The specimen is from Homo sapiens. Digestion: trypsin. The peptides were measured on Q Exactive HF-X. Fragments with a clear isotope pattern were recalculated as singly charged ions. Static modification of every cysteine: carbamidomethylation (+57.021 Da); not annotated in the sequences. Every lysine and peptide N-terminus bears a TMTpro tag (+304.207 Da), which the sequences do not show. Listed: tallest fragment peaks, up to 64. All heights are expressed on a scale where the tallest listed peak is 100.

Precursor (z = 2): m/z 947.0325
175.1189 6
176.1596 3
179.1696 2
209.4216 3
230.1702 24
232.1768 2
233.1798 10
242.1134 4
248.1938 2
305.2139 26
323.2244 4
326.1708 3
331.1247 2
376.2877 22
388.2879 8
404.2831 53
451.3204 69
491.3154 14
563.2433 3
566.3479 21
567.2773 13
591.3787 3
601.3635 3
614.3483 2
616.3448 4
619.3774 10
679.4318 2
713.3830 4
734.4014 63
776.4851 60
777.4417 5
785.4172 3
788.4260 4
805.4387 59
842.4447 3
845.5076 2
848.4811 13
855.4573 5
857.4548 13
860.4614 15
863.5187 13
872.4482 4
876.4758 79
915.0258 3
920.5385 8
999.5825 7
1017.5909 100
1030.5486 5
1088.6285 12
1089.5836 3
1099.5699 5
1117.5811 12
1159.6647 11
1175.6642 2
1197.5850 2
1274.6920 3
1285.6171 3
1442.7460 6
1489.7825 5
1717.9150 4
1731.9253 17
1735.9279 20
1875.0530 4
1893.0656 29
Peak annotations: 451.3204 = y1, 566.3479 = y2, 679.4318 = y3, 776.4851 = y4, 863.5187 = y5, 920.5385 = y6, 1017.5909 = y7, 1088.6285 = y8, 1159.6647 = y9, 1274.6920 = y10, 1489.7825 = y12, 404.2831 = b1, 491.3154 = b2, 619.3774 = b3, 734.4014 = b4, 805.4387 = b5, 876.4758 = b6, 1030.5486 = b8, 1117.5811 = b9, 1442.7460 = b12, 845.5076 = y5-18, 999.5825 = y7-18, 601.3635 = b3-18, 1099.5699 = b9-18, 376.2877 = a1, 591.3787 = a3, 777.4417 = a5, 848.4811 = a6, 1089.5836 = a9, 1893.0656 = parent, 242.1134 = int PGS, 326.1708 = int PLD, 331.1247 = int SQD, 567.2773 = int PGSPLD, 305.2139 = intact tag
Interpretation: VSQDAAPGSPLDK
Assignment confidence: 0.99
Other possibilities: nothing close
Mods: only the fixed ones
Chemical formula: C70[13C]14H139N17[15N]4O27
Monoisotopic mass: 1892.0500 Da
Species: Homo sapiens
Precursor neutral mass: 1892.050 Da
Order taken from the database: none